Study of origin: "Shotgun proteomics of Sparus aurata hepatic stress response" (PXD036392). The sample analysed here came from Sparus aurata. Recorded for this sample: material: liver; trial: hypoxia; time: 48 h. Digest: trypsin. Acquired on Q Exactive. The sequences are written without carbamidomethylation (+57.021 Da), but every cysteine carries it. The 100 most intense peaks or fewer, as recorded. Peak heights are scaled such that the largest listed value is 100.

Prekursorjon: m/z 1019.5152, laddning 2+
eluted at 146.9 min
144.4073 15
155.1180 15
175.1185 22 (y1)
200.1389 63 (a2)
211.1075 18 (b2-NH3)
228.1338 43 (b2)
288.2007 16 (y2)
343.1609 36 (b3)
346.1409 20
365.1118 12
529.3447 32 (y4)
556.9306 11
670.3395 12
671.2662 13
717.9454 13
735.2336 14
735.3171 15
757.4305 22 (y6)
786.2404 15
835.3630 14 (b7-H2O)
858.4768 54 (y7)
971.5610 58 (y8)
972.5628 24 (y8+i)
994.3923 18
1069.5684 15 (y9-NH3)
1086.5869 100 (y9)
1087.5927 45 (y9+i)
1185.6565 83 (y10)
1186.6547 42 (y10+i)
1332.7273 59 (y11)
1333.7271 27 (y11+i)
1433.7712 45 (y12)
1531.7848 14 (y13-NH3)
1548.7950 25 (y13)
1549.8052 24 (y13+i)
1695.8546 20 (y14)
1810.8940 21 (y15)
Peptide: NLDFDTFVDLTNNLQLR (confidence 0.99)
PTMs: none
Molecular formula: C90H140N24O30
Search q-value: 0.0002